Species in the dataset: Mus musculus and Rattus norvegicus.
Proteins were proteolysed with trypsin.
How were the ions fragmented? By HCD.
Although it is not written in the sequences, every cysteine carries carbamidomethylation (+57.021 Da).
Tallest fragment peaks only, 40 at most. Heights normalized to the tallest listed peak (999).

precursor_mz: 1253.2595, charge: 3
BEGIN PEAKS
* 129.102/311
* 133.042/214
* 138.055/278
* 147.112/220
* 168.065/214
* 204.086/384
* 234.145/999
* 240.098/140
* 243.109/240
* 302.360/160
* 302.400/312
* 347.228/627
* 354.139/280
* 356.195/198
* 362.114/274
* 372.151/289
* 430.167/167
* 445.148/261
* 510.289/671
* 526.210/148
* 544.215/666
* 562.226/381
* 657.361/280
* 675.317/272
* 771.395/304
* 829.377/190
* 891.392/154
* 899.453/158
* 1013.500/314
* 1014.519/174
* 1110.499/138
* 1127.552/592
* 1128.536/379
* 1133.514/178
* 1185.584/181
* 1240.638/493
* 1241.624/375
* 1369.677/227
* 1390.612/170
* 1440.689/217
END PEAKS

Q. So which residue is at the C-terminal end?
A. K (lysine).

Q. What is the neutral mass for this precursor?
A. With 1.00728 as the proton mass, (m/z − 1.00728) × 3 = 3756.757 Da.

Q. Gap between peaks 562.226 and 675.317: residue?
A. That is a gap of 113.091, so it matches leucine or isoleucine (L/I) (residue mass 113.084).

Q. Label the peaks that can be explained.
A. 147.112 y1 +K, 234.145 y2 +S, 347.228 y3 +L, 510.289 y4 +Y, 657.361 y5 +F, 771.395 y6 +N, 899.453 y7 +Q, 1013.500 y8 +N, 1127.552 y9 +N, 1240.638 y10 +L, 1369.677 y11 +E, 1440.689 y12 +A, 362.114 b3 +NSC, 562.226 b5 +TV, 675.317 b6 +I, 891.392 b8 +TD, 1133.514 b10 +LE, 1390.612 b12 +EQ, 129.102 y1-H2O, 1110.499 y9-NH3, 445.148 b4-H2O, 544.215 b5-H2O, 243.109 internal-NQ, 356.195 internal-QLN, 133.042 C(cam) immonium, 1014.519 y8+i, 1241.624 y10+i

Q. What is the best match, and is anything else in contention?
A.
  NSCTVITDLEEQLNQLTEDNAELNNQNFYLSK	0.99

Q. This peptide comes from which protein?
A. Citron Rho-interacting kinase (Cit, P49025, Mus musculus), residues 982 to 1013 (other genes whose proteins hold it: 1).

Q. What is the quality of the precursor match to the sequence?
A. Calculated m/z 1253.2548 implies an error of +3.8 ppm.